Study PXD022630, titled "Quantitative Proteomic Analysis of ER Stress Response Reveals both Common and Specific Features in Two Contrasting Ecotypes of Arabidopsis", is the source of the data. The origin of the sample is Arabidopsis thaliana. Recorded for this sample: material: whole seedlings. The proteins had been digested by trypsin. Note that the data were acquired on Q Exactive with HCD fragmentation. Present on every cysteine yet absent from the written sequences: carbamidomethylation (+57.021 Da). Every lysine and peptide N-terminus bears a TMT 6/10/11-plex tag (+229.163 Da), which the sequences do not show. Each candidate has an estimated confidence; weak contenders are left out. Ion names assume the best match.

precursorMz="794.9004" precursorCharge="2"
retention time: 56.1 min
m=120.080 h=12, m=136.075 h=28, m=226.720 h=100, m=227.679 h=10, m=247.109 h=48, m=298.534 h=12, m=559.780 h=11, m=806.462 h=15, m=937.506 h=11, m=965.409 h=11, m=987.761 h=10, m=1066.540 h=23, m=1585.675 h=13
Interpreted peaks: 247.11 y2, 806.46 b6, 937.51 b7, 1066.54 b8, 120.08 imm(F), 136.08 imm(Y)
Rank 1: LAGSTFMEYLPM
Estimated confidence: 0.90
PTMs: only the fixed ones; Chemical formula: C70[13C]4H114N13[15N]O20S2; Monoisotopic mass: 1587.7880 Da; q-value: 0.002